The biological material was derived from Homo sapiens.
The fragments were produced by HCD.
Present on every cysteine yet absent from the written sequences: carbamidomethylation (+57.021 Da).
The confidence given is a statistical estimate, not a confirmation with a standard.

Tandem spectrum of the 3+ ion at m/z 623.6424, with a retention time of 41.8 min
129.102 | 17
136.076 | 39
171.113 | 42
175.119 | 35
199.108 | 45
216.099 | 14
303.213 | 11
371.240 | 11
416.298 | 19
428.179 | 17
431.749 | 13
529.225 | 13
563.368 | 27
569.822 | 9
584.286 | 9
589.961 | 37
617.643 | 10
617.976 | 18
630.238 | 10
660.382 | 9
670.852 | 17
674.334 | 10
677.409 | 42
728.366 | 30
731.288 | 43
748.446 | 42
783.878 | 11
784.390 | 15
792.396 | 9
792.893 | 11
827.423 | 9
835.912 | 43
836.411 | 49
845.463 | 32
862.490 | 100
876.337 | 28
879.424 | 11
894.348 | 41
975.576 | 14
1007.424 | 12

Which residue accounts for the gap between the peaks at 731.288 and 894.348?
Gap of 163.060 observed, consistent with residue mass 163.063 for tyrosine (Y).

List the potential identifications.
1. TPSQDSDYINANFIKGV | almost certain, 99%

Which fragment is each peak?
862.490	y8
836.411	y15^2+ isotope
199.108	b2
835.912	y15^2+
731.288	b7
748.446	y7
171.113	a2
677.409	y6
894.348	b8
136.076	immonium Y
589.961	y16^3+
845.463	y8-NH3
728.366	y13^2+
876.337	b8-H2O
563.368	y5
416.298	y4
617.976	precursor-NH3^3+
670.852	y12^2+
428.179	internal-PSQD
216.099	internal-SQ
975.576	y9
431.749	y8^2+
529.225	b5
1007.424	b9
792.893	y14^2+ isotope
783.878	y14-NH3^2+
617.643	precursor-H2O^3+
630.238	internal-PSQDSD
569.822	y10^2+
792.396	y14^2+
660.382	y6-NH3